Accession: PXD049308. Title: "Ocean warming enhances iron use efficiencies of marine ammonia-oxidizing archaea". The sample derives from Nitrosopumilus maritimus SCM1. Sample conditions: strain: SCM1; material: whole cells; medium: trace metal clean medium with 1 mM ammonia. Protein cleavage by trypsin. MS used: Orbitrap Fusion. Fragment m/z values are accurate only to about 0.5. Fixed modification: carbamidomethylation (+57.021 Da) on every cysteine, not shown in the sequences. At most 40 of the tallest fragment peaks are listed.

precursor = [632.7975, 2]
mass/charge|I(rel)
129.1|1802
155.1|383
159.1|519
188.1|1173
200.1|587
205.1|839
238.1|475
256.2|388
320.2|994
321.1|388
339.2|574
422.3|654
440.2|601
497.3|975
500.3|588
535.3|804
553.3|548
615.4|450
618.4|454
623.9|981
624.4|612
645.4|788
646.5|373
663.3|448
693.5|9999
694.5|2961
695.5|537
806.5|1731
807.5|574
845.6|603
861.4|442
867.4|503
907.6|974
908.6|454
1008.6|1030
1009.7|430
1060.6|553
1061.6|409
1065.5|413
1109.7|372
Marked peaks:
205.1	y1
320.2	y2
867.4	y7
1065.5	y9
200.1	b2
1060.6	b10
188.1	y1-NH3
623.9	parent-H2O++
159.1	imm W
1061.6	b10 13C
Candidate sequences:
1. AKPTPYEGTDW (confidence 90%)
PTMs: none
Monoisotopic mass: 1263.5772 Da
Share of listed intensity explained: 18%
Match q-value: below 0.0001
From protein: Heme transporter CcmC (Nmar_0182, A9A1V7)
Residues: 76-86
Stretches of unproven order: A1-K2, P3-T4, P5-T9